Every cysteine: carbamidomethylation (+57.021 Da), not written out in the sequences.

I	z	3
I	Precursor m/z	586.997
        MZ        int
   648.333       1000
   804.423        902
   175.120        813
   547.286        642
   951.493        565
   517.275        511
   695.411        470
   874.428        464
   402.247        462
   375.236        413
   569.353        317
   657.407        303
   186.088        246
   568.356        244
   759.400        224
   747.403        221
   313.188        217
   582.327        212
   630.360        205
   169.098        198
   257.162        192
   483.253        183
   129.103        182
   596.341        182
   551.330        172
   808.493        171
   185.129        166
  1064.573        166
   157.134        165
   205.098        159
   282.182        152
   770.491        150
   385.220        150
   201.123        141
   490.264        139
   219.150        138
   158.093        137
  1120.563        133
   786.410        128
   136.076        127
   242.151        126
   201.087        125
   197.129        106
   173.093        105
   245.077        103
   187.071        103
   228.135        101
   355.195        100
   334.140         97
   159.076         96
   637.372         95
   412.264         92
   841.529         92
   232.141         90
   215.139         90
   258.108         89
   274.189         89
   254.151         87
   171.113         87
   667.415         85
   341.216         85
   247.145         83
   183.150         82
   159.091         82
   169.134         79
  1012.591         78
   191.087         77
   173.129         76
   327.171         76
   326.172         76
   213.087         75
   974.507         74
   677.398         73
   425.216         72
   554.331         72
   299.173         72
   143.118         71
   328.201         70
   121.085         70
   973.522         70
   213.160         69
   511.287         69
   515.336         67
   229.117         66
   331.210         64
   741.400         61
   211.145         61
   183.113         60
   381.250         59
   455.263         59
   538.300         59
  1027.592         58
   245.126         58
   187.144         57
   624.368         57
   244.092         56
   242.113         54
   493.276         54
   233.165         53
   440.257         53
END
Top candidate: IAGPSGLVIFGVTGDLSR, very high
Modifications: none
Cleavages seen: 13 of 17
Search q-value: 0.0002
Protein: Glucose-6-phosphate 1-dehydrogenase (zwf, A0ABY3ZA83)
Protein positions: 18-35
Observed mass: 1757.969 Da
Assigned peaks:
m/z 143.118: internal GL-CO
m/z 157.134: a2
m/z 158.093: y1-NH3
m/z 159.076: internal TG
m/z 171.113: internal GL
m/z 173.129: internal VT-CO
m/z 175.120: y1
m/z 183.113: internal VT-H2O
m/z 185.129: b2
m/z 201.123: internal VT
m/z 205.098: internal FG
m/z 213.160: internal LV
m/z 229.117: internal DL
m/z 242.113: internal GPS
m/z 242.151: b3
m/z 245.126: y2-NH3
m/z 375.236: y3
m/z 455.263: a6
m/z 483.253: b6
m/z 490.264: y4
m/z 547.286: y5
m/z 582.327: y11(2+)
m/z 596.341: b7
m/z 630.360: y12-NH3(2+)
m/z 648.333: y6
m/z 667.415: a8
m/z 677.398: b8-H2O
m/z 695.411: b8
m/z 747.403: y7
m/z 786.410: y8-H2O
m/z 804.423: y8
m/z 808.493: b9
m/z 951.493: y9
m/z 1012.591: b11
m/z 1064.573: y10

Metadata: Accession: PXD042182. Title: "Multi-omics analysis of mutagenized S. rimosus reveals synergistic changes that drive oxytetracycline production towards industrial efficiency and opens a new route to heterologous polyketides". The sample was sourced from Streptomyces rimosus subsp. rimosus. Conditions of this sample: material: cells. Digestion of the proteins employed trypsin. Tandem mass spectra were obtained on Q Exactive HF. Charge deconvolution was applied to those fragments whose charge was readable.